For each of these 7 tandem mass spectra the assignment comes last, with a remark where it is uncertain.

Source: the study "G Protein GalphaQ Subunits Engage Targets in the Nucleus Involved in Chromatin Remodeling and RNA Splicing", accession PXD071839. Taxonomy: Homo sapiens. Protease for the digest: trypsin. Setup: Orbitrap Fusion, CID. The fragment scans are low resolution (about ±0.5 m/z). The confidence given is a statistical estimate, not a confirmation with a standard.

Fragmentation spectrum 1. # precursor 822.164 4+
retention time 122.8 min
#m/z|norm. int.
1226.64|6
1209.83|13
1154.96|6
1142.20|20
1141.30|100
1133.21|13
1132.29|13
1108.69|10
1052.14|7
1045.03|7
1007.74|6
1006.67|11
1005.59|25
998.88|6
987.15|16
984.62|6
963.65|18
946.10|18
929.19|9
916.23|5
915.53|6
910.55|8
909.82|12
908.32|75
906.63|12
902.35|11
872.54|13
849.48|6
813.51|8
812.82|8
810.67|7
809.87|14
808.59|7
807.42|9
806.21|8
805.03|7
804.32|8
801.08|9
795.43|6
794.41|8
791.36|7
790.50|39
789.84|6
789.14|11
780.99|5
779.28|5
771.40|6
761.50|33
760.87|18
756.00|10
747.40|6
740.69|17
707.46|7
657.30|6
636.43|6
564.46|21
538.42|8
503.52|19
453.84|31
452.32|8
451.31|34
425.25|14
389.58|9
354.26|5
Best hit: no reliable match

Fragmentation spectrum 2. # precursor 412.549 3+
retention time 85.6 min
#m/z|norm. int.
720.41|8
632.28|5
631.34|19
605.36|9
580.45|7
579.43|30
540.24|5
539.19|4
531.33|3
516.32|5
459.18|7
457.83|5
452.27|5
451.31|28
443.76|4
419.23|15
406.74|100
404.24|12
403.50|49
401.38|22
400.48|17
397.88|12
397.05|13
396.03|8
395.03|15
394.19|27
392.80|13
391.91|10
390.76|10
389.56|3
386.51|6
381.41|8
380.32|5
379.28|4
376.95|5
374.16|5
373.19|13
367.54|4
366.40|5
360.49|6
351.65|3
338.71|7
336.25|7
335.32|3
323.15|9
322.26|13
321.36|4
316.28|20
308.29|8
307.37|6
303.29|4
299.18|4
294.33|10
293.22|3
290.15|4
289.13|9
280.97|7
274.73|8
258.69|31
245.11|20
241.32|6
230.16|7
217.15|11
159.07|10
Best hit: (tmtpro)-NWN(deam)GHFR
Probability correct: 98%
Matched intensity: 34%
Cleavages seen: 6 of 6
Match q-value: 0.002
Protein match: Intermembrane lipid transfer protein VPS13C (VPS13C, Q709C8)
Organism: Homo sapiens
Fragment assignments: 406.74 = precursor-H2O+++, 258.69 = y(4)++, 316.28 = y(5)++, 631.34 = y(5), 419.23 = b(1), 322.26 = y(2), 159.07 = Imm-W, 605.36 = b(2), 720.41 = b(3), 459.18 = y(3), 632.28 = y(5) M+1, 516.32 = y(4), 457.83 = b(5)++, 531.33 = b(6)++

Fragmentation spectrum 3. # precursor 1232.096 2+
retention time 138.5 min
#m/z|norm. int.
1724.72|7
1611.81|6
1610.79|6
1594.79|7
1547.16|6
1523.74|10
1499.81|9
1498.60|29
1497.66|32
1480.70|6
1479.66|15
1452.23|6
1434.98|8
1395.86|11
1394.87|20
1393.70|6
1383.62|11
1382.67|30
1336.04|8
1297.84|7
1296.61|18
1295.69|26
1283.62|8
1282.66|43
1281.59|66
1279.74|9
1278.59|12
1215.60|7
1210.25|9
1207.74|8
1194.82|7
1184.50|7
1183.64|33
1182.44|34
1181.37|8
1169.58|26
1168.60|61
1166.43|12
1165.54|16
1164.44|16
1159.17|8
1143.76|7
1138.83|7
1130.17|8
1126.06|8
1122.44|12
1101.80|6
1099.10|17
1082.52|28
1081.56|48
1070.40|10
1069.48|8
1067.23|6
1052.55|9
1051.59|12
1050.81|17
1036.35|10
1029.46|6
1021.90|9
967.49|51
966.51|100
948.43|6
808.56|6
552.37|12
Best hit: GYFNEELSEILSDPSDDTK(tmtpro)
Probability correct: 99%
Matched intensity: 71%
Cleavages seen: 9 of 18
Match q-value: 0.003
Protein match: Desmoplakin (DSP, P15924)
Organism: Homo sapiens
Fragment assignments: 966.51 = y(6), 1281.59 = y(9), 1168.60 = y(8), 967.49 = y(6) M+1, 1081.56 = y(7), 1282.66 = y(9) M+1, 1182.44 = b(10), 1497.66 = b(13), 1382.67 = b(12), 1498.60 = b(13) M+1, 1082.52 = y(7) M+1, 1169.58 = y(8) M+1, 1295.69 = b(11), 1394.87 = y(10), 1296.61 = b(11) M+1, 1165.54 = b(10)-NH3, 1164.44 = b(10)-H2O, 1479.66 = b(13)-H2O, 1278.59 = b(11)-NH3, 1166.43 = b(10)-NH3 M+1, 552.37 = y(2), 1383.62 = b(12) M+1, 1395.86 = y(10) M+1, 1523.74 = y(11), 1279.74 = b(11)-NH3 M+1, 1069.48 = b(9), 1594.79 = b(14), 1610.79 = y(12), 948.43 = y(6)-H2O, 1611.81 = y(12) M+1

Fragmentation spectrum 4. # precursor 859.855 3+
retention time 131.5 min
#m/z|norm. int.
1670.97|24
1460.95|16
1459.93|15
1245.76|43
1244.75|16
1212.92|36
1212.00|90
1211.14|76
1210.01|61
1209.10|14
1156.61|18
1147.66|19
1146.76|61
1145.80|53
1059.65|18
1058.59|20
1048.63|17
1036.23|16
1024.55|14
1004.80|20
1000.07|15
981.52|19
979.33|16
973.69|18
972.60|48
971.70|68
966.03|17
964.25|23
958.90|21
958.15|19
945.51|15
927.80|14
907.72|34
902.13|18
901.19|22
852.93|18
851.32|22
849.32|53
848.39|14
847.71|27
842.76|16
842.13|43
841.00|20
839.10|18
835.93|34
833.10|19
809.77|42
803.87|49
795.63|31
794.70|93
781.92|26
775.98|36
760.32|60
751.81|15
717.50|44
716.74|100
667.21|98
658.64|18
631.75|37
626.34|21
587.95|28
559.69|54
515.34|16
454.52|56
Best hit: (tmtpro)-K(tmtpro)GLPLGSAVSSPVLFSPVGR at M+1
Probability correct: 65%
Fragment assignments: 716.74 = b(9)++, 667.21 = b(8)++, 794.70 = b(2), 971.70 = y(9), 760.32 = b(10)++, 454.52 = b(3)++, 559.69 = b(5)++, 1145.80 = y(11), 803.87 = b(11)++, 972.60 = y(9) M+1, 631.75 = b(7)++, 835.93 = y(17)++, 907.72 = b(3), 795.63 = b(2) M+1, 587.95 = b(6)++, 1058.59 = y(10), 1004.80 = b(4), 958.15 = b(14)++, 658.64 = y(13)++, 1460.95 = y(15) M+1, 1244.75 = y(12), 515.34 = y(5), 1459.93 = y(15)

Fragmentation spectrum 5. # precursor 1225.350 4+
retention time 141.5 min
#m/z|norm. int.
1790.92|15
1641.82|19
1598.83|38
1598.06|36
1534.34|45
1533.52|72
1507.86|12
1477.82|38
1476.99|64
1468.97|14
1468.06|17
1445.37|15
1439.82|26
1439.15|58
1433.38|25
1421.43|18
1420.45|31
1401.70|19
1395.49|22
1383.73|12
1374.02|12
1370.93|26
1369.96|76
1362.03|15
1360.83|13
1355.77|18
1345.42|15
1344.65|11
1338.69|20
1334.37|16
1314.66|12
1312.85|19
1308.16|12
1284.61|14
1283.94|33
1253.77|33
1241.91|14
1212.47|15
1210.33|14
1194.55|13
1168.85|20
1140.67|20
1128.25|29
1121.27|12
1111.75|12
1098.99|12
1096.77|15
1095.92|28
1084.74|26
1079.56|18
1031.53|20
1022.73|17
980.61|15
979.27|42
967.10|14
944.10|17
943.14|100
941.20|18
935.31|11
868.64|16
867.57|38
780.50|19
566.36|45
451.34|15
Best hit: (tmtpro)-TADQDTSTDLEQVHQFTN(deam)TETATLIESC(cam)TNTC(cam)LSTLDK(tmtpro)
Probability correct: 35%
Also possible: (tmtpro)-TADQDTSTDLEQVHQFTNTETATLIESC(cam)TNTC(cam)LSTLDK(tmtpro) at M+1 (prob. 15%); (tmtpro)-TADQDTSTDLEQ(deam)VHQFTNTETATLIESC(cam)TNTC(cam)LSTLDK(tmtpro) (prob. 10%); (tmtpro)-TADQDTSTDLEQVHQ(deam)FTNTETATLIESC(cam)TNTC(cam)LSTLDK(tmtpro) (prob. 10%)
Fragment assignments (top candidate): 1369.96 = b(22)++, 1533.52 = b(25)++, 1476.99 = b(24)++, 566.36 = y(2), 867.57 = y(5), 1598.06 = b(26)++, 1283.94 = b(20)++, 1420.45 = b(23)++, 1439.82 = y(10)-NH3, 1140.67 = y(7), 1338.69 = y(9)-NH3, 780.50 = y(4), 1641.82 = b(27)++, 1355.77 = y(9), 868.64 = y(5) M+1, 980.61 = y(6), 451.34 = y(1), 1241.91 = y(8), 1111.75 = b(17)++

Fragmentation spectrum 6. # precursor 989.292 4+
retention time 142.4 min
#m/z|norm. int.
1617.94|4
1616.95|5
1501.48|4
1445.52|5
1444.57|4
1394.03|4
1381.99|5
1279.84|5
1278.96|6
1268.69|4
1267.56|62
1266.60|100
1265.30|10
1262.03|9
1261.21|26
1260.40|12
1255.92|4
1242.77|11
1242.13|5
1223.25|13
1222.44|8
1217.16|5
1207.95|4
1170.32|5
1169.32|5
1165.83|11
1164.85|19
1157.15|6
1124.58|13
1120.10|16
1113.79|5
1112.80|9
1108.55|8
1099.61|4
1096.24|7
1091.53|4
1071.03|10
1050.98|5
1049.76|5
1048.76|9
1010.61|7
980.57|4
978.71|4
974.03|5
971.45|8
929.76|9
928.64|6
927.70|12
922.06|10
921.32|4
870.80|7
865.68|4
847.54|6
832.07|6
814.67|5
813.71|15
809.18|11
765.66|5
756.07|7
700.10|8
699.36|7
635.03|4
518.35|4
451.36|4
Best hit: (tmtpro)-SK(tmtpro)ELTTEIDNNIEQISSYK(tmtpro)SEITELR at M+1
Probability correct: 35%
Also possible: (tmtpro)-SK(tmtpro)ELTTEIDNNIEQ(deam)ISSYK(tmtpro)SEITELR (prob. 25%); (tmtpro)-SK(tmtpro)ELTTEIDNN(deam)IEQISSYK(tmtpro)SEITELR (prob. 10%); (tmtpro)-SK(tmtpro)ELTTEIDN(deam)NIEQISSYK(tmtpro)SEITELR (prob. 10%)
Fragment assignments (top candidate): 1164.85 = y(17)++, 813.71 = b(9)++, 927.70 = b(11)++, 1260.40 = b(25)+++, 809.18 = y(11)++ or y(18)-H2O+++, 1112.80 = b(14)++, 929.76 = y(13)++ or y(21)+++, 1048.76 = b(13)++ or b(4)-H2O, 1222.44 = y(18)++, 1108.55 = b(21)+++, 756.07 = b(8)++, 699.36 = b(7)++, 1278.96 = y(19)++, 847.54 = y(7), 1169.32 = b(15)++, 1616.95 = y(11), 765.66 = y(10)++, 1394.03 = y(21)++, 1444.57 = y(22)++, 865.68 = y(12)++, 635.03 = b(6)++, 1617.94 = y(11) M+1, 518.35 = y(4)

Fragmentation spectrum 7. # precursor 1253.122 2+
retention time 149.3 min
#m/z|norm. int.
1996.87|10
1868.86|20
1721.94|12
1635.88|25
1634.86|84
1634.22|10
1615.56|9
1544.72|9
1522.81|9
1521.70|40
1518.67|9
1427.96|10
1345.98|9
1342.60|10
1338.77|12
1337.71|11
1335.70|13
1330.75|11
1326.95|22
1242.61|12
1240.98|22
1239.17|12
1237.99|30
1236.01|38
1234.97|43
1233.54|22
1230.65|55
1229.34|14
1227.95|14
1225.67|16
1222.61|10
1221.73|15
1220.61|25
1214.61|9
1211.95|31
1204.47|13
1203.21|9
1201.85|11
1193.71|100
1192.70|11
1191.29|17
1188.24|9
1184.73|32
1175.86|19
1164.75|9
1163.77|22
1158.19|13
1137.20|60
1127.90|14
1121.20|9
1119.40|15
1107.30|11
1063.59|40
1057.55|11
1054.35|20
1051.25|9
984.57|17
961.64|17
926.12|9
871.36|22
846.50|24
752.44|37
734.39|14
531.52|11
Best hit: (tmtpro)-LISEVDSDGDGEISFQEFLT
Probability correct: 99%
Matched intensity: 28%
Cleavages seen: 10 of 19
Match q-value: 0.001
Protein match: Calmodulin-like protein 5 (CALML5, Q9NZT1)
Organism: Homo sapiens
Peptide ends: one end was not made by the enzyme
Fragment assignments: 1634.86 = b(13), 1521.70 = b(12), 1220.61 = b(9), 1635.88 = b(13) M+1, 846.50 = b(5), 871.36 = y(7), 1868.86 = b(15), 961.64 = b(6), 984.57 = y(8), 1221.73 = b(9) M+1, 1335.70 = b(10), 1721.94 = b(14), 1192.70 = a(9), 1996.87 = b(16), 1342.60 = y(12), 1522.81 = b(12) M+1, 1544.72 = y(14)